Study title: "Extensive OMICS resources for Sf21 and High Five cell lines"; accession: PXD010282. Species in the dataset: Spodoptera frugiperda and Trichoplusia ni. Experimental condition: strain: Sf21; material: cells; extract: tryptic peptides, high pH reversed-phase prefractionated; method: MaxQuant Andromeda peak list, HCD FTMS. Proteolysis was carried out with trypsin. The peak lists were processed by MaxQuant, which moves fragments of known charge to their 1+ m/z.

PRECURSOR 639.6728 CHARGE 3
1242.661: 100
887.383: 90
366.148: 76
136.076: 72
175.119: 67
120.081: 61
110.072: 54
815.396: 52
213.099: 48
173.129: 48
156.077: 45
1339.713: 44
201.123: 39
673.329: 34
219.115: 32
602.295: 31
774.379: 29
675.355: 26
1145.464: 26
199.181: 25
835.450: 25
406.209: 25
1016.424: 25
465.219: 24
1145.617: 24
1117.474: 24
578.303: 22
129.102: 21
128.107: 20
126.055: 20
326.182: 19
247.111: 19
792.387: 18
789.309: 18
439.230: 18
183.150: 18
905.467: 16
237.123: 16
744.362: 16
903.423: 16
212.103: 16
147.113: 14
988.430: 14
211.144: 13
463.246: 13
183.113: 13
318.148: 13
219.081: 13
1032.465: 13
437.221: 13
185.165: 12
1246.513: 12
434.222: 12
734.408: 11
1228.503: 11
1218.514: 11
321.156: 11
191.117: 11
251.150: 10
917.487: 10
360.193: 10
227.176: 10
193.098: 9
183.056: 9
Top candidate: FAM[Oxidation]VIPPPNVTGTLHLGH
Posterior probability: 0.99
Theoretical neutral mass: 1915.9978 Da | Share of listed intensity explained: 41% | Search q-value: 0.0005 | Observed mass: 1915.997 Da | Cleavage: one end was not made by the enzyme | Stretches of unproven order: F1-A2, P8-V10, G12-L14
Identified fragments: imm(H) = 110.072 | imm(F) = 120.081 | y1 = 156.077 | a2 = 191.117 | y2 = 213.099 | b2 = 219.115 | AM[Oxidation]V internal = 318.148 | y3 = 326.182 | M[Oxidation]VI internal = 360.193 | b3 = 366.148 | PPPN internal = 406.209 | a4 = 437.221 | y4 = 463.246 | b4 = 465.219 | b5 = 578.303 | b6 = 675.355 | y7 = 734.408 | y8 = 835.450 | y11 = 1145.617 | y12 = 1242.661 | y13 = 1339.713